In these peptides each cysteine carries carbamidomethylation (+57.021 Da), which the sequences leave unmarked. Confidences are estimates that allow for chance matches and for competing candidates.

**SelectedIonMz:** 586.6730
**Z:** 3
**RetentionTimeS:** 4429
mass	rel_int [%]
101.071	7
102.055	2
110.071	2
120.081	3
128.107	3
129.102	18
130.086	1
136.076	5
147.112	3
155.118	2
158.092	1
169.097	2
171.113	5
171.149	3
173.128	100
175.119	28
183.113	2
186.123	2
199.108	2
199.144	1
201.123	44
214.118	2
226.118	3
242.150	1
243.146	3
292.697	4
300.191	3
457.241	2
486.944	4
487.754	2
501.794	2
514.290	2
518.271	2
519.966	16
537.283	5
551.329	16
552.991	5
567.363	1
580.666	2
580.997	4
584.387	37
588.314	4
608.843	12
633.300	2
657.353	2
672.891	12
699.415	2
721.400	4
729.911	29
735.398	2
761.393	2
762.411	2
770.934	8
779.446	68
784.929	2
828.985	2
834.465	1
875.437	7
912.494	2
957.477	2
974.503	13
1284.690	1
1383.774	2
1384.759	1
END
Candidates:
- TVVNKDVFRDPALKR, probability 0.99
Modified residues: none
Mass error: +1.3 ppm
Explained intensity: 80%
Cleavages seen: 10 of 14
Species: Homo sapiens
Precursor neutral mass: 1756.997 Da
Assigned peaks: y_1 = 175.119 | y_5 = 584.387 | y_5++ = 292.697 | y_6 = 699.415 | y_8++ = 501.794 | y_9++ = 551.329 | y_10++ = 608.843 | y_11++ = 672.891 | y_12++ = 729.911 | y_12+++ = 486.944 | y_13++ = 779.446 | y_13+++ = 519.966 | y_14++ = 828.985 | y_14+++ = 552.991 | b_2 = 201.123 | b_3 = 300.191 | b_6 = 657.353 | y_1-NH3 = 158.092 | y_5-NH3 = 567.363 | y_12-NH3++ = 721.400 | y_13-NH3++ = 770.934 | b_2-H2O = 183.113 | a_2 = 173.128 | precursor-H2O+++ = 580.666 | precursor-NH3+++ = 580.997 | int(PA) = 169.097 | int(VV-CO) = 171.149 | int(VN-CO) = 186.123 | int(VV) = 199.144 | int(VN) = 214.118 | int(NK) = 243.146 | int(VNKD) = 457.241 | int(DVFR) = 518.271 | immonium F = 120.081

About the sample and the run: Species sampled: Homo sapiens. Proteolysis was carried out with trypsin. Fragmentation technique: HCD.